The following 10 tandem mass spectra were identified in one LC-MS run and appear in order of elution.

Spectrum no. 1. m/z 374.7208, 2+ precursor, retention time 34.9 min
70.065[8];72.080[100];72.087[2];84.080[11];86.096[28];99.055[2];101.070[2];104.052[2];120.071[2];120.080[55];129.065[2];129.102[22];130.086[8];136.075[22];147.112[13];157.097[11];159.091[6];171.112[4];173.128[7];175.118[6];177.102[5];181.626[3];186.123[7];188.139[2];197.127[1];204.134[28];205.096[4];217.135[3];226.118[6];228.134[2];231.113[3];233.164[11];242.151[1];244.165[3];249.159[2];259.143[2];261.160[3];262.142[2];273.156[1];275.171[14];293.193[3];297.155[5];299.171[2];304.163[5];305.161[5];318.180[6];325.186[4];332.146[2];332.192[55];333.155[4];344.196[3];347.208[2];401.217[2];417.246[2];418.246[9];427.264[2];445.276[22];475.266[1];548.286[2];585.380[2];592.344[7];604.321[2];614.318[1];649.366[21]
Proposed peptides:
1. VGFIGAGK	firm, 99%
Mods: none; Chemical formula: C35H57N9O9; Mass error: -1.2 ppm; Share of listed intensity explained: 78%; Bond coverage: 7 of 7; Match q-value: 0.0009
Peaks accounted for:
immonium V: 72.08
immonium K-NH3: 84.08
immonium L/I: 86.10
internal GA-CO: 101.07
immonium F: 120.08
internal GA: 129.07
a2+: 129.10
y1-NH3+: 130.09
y1+: 147.11
b2+: 157.10
internal IG: 171.11
internal GF-CO: 177.10
y2-H2O+: 186.12
y2+: 204.13
internal GF: 205.10
internal FI-CO: 233.16
internal IGA: 242.15
internal FI: 261.16
y3+: 275.17
internal IGAG: 299.17
b3+: 304.16
internal GFI: 318.18
y7++: 325.19
y4+: 332.19
b4+: 417.25
y5+: 445.28
y6+: 592.34
y7+: 649.37

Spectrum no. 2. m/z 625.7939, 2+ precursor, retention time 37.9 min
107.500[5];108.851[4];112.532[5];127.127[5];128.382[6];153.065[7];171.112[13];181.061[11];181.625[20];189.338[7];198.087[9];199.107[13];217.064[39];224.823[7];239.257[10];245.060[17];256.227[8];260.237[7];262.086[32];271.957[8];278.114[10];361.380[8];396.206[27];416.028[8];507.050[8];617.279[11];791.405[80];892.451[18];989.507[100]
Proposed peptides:
1. M[Oxidation]NPTPAETFAR	good, 90%
Mods: oxidation on M1; Chemical formula: C53H83N15O18S; Mass error: -2.3 ppm; Share of listed intensity explained: 63%; Bond coverage: 3 of 10; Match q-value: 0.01
Peaks accounted for:
internal PT-CO: 171.11
b2-CH4SO+: 198.09
internal PT: 199.11
b2-NH3+: 245.06
b2+: 262.09
y7++: 396.21
precursor-NH3++: 617.28
y7+: 791.41
y8+: 892.45
y9+: 989.51

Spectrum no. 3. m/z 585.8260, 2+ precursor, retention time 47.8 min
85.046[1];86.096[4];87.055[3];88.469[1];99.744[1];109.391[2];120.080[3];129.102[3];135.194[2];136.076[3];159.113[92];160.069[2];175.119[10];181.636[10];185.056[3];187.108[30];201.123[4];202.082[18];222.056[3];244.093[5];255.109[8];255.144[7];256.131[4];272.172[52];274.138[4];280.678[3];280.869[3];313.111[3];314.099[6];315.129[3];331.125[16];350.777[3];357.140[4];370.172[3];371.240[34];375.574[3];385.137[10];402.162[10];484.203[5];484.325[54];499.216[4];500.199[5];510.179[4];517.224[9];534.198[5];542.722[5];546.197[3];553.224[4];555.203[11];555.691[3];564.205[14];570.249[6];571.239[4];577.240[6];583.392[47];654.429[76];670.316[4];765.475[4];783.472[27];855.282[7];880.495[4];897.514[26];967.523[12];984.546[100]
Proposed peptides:
1. SVSNEAVLVPR	firm, 99%
Mods: none; Chemical formula: C50H87N15O17; Mass error: -2.6 ppm; Share of listed intensity explained: 81%; Bond coverage: 9 of 10; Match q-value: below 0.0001
Peaks accounted for:
immonium L/I: 86.10
immonium N: 87.06
a2+: 159.11
y1+: 175.12
b2+: 187.11
internal SN: 202.08
internal NE: 244.09
y2-NH3+: 255.14
b3-H2O+: 256.13
y2+: 272.17
b3+: 274.14
internal NEA: 315.13
internal SNE: 331.13
b4-H2O+: 370.17
y3+: 371.24
internal SNEA: 402.16
y4+: 484.33
b5-H2O+: 499.22
b5-NH3+: 500.20
b5+: 517.22
b6-H2O+: 570.25
b6-NH3+: 571.24
y5+: 583.39
y6+: 654.43
y7+: 783.47
y8-NH3+: 880.50
y8+: 897.51
y9-NH3+: 967.52
y9+: 984.55

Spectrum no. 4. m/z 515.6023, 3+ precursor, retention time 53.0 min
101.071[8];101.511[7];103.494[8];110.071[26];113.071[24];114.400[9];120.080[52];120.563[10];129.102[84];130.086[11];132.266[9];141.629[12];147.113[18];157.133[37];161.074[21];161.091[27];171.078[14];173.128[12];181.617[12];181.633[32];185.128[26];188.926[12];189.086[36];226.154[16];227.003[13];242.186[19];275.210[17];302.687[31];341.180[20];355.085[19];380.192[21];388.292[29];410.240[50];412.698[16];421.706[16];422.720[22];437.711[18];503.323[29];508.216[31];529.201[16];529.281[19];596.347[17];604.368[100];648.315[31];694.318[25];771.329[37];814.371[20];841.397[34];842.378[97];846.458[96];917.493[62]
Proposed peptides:
1. LEHFEDAVTDLKK	firm, 99%
Mods: none; Chemical formula: C69H109N17O23; Mass error: -2.0 ppm; Share of listed intensity explained: 40%; Bond coverage: 8 of 12; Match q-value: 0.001
Peaks accounted for:
immonium H: 110.07
immonium F: 120.08
y1-H2O+: 129.10
y1-NH3+: 130.09
y1+: 147.11
y2+: 275.21
y5++: 302.69
b3+: 380.19
y3+: 388.29
y4+: 503.32
y5+: 604.37
b6+: 771.33
a7+: 814.37
b7+: 842.38

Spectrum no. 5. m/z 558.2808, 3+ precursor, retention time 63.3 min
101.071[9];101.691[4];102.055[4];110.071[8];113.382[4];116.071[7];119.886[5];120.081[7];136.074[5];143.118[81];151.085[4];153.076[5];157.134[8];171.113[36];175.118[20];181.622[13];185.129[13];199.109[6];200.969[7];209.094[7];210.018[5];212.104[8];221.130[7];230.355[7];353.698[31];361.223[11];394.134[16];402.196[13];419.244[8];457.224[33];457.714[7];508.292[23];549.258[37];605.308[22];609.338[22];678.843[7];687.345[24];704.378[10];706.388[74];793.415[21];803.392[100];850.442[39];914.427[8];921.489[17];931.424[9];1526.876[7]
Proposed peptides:
1. GIEPSGPNAGSPTFSVR	firm, 99%
Mods: none; Chemical formula: C72H113N21O25; Mass error: -0.6 ppm; Share of listed intensity explained: 52%; Bond coverage: 10 of 16; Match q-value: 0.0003
Peaks accounted for:
immonium E: 102.06
immonium F: 120.08
a2+: 143.12
b2+: 171.11
y1+: 175.12
internal PT: 199.11
internal PN: 212.10
y6++: 353.70
y3+: 361.22
y4+: 508.29
y5+: 609.34
y14++: 687.35
y6+: 706.39
y7+: 793.42
y8+: 850.44
y9+: 921.49

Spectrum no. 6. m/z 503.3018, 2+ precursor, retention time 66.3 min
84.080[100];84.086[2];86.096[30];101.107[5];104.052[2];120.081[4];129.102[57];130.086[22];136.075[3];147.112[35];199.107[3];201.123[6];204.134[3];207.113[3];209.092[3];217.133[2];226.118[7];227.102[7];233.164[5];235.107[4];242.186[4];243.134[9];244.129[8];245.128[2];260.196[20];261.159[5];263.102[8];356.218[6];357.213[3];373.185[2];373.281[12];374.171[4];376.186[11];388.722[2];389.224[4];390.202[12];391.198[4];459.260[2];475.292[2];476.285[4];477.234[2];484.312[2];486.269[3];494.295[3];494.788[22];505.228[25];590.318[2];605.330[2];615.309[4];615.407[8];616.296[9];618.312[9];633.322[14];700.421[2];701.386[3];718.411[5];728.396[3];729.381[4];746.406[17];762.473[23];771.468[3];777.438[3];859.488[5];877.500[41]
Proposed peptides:
1. KDFIEILK	firm, 99%
Mods: none; Chemical formula: C48H80N10O13; Mass error: -1.6 ppm; Share of listed intensity explained: 89%; Bond coverage: 6 of 7; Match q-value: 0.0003
Peaks accounted for:
immonium K-NH3: 84.08
immonium L/I: 86.10
a1+: 101.11
immonium F: 120.08
y1-H2O+: 129.10
y1-NH3+: 130.09
y1+: 147.11
b2-H2O+: 226.12
b2-NH3+: 227.10
internal FI-CO: 233.16
internal DF-CO: 235.11
y2-H2O+: 242.19
internal IE: 243.13
b2+: 244.13
y2+: 260.20
internal FI: 261.16
internal DF: 263.10
internal IEI: 356.22
b3-H2O+: 373.19
y3+: 373.28
b3-NH3+: 374.17
internal DFI: 376.19
internal FIE: 390.20
b3+: 391.20
y4-H2O+: 484.31
b4-H2O+: 486.27
precursor-H2O++: 494.30
precursor-NH3++: 494.79
internal DFIE: 505.23
a5+: 605.33
b5-H2O+: 615.31
y5+: 615.41
b5-NH3+: 616.30
b5+: 633.32
a6+: 718.41
b6-H2O+: 728.40
b6-NH3+: 729.38
b6+: 746.41
y6+: 762.47
b7+: 859.49
y7+: 877.50

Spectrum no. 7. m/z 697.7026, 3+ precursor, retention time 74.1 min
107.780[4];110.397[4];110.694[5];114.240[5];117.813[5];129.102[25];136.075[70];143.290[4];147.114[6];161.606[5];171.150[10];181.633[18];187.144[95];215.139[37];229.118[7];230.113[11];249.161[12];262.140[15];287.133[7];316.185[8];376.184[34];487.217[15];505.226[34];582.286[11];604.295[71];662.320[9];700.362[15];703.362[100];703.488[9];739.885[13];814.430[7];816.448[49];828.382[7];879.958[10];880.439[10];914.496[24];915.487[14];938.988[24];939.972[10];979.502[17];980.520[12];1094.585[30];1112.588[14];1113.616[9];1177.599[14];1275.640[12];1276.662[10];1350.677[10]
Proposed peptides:
1. TLTQGLKGDPTYLVVENDK	firm, 99%
Mods: none; Chemical formula: C92H151N23O32; Mass error: -1.7 ppm; Share of listed intensity explained: 76%; Bond coverage: 11 of 18; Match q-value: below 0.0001
Peaks accounted for:
y1-H2O+: 129.10
immonium Y: 136.08
y1+: 147.11
a2+: 187.14
b2+: 215.14
internal VE: 229.12
internal TQ: 230.11
y2+: 262.14
internal TQG: 287.13
b3+: 316.19
y3+: 376.18
y4-H2O+: 487.22
y4+: 505.23
y5+: 604.30
y6+: 703.36
y7+: 816.45
y16-NH3++: 879.96
b9+: 914.50
b17++: 915.49
y17++: 938.99
y8+: 979.50
b11-H2O+: 1094.59
b11+: 1112.59

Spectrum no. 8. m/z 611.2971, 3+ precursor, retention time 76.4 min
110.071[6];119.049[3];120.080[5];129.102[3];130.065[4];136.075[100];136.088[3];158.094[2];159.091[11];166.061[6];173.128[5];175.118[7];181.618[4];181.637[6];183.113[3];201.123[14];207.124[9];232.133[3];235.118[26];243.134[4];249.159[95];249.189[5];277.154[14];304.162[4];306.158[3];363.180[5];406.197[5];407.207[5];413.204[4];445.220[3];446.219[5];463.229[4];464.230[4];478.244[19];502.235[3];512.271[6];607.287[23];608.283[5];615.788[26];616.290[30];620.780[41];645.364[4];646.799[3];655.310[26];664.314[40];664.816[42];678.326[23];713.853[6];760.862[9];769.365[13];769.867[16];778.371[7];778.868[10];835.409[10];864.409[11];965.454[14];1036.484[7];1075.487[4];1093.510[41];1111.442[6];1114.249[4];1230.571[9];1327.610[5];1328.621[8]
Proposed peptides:
1. YIEVPHGATWAEATMR	firm, 99%
Mods: none; Chemical formula: C82H122N22O24S; Mass error: -1.5 ppm; Share of listed intensity explained: 80%; Bond coverage: 14 of 15; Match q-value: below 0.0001
Peaks accounted for:
immonium H: 110.07
immonium Y: 136.08
y1-NH3+: 158.09
immonium W: 159.09
y1+: 175.12
internal PH-CO: 207.12
internal PH: 235.12
internal IE: 243.13
a2+: 249.16
b2+: 277.15
y2+: 306.16
internal PHGA: 363.18
b3+: 406.20
y3+: 407.21
internal EVPH: 463.23
y4+: 478.24
y5+: 607.29
y11++: 615.79
y11++ M+1: 616.29
y12-H2O++: 655.31
y12++: 664.31
y12++ M+1: 664.82
y6+: 678.33
y13++: 713.85
y14-H2O++: 769.37
y14-NH3++: 769.87
y14++: 778.37
y14++ M+1: 778.87
y7+: 864.41
y8+: 965.45
y9+: 1036.48
y10-H2O+: 1075.49
y10+: 1093.51
y11+: 1230.57
y12+: 1327.61
y12+ M+1: 1328.62

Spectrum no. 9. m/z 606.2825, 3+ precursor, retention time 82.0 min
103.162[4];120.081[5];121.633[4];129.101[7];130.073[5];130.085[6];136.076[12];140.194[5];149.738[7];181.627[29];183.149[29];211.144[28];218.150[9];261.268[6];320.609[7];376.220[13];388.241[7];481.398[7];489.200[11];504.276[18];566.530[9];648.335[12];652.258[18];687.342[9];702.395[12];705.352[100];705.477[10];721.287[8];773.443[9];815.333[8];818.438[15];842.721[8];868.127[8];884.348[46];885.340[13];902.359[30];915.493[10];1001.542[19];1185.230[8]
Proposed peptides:
1. YPDFEYSPLGGSGAGTAK	firm, 99%
Mods: none; Chemical formula: C82H117N19O28; Mass error: -3.2 ppm; Share of listed intensity explained: 68%; Bond coverage: 9 of 17; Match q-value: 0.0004
Peaks accounted for:
immonium F: 120.08
y1-H2O+: 129.10
y1-NH3+: 130.09
immonium Y: 136.08
internal PL-CO: 183.15
internal PL: 211.14
y2+: 218.15
y4+: 376.22
internal PDFE: 489.20
y6+: 504.28
y8+: 648.34
b5+: 652.26
y9-H2O+: 687.34
y9+: 705.35
b6+: 815.33
y10+: 818.44
b7-H2O+: 884.35
b7+: 902.36
y11+: 915.49

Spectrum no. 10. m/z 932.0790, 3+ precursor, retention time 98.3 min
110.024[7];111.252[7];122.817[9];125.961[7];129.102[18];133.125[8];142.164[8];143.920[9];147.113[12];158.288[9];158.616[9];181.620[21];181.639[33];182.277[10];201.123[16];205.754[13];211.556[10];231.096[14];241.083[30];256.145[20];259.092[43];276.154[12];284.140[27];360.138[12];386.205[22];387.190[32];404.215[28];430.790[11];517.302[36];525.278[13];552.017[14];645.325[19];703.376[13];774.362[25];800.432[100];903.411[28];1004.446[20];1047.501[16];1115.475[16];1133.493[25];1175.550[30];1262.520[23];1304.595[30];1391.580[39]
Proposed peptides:
1. KNSSVEEETEEEVEEDMPWIQEK	firm, 99%
Mods: none; Chemical formula: C117H180N28O49S; Mass error: -0.8 ppm; Share of listed intensity explained: 75%; Bond coverage: 15 of 22; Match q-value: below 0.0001
Peaks accounted for:
y1-H2O+: 129.10
y1+: 147.11
internal ET: 231.10
internal EE-H2O: 241.08
internal PW-CO: 256.15
internal EE: 259.09
y2+: 276.15
internal PW: 284.14
internal EET: 360.14
y3-H2O+: 386.21
y3-NH3+: 387.19
y3+: 404.22
y4+: 517.30
b6+: 645.33
y5+: 703.38
b7+: 774.36
y6+: 800.43
b8+: 903.41
b9+: 1004.45
b10-H2O+: 1115.48
b10+: 1133.49
y9+: 1175.55
b11+: 1262.52
y10+: 1304.60
b12+: 1391.58

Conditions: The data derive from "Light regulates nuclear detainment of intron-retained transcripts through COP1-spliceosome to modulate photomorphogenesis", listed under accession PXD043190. In terms of species, the sample is from Arabidopsis thaliana. The sample: genotype: DCS2 overexpression (YFP tag); treatment: immunoprecipitation bait DCS2 (YFP tag). Protein digestion was performed with trypsin. Peptides were fragmented with HCD and the spectra were recorded on Orbitrap Fusion.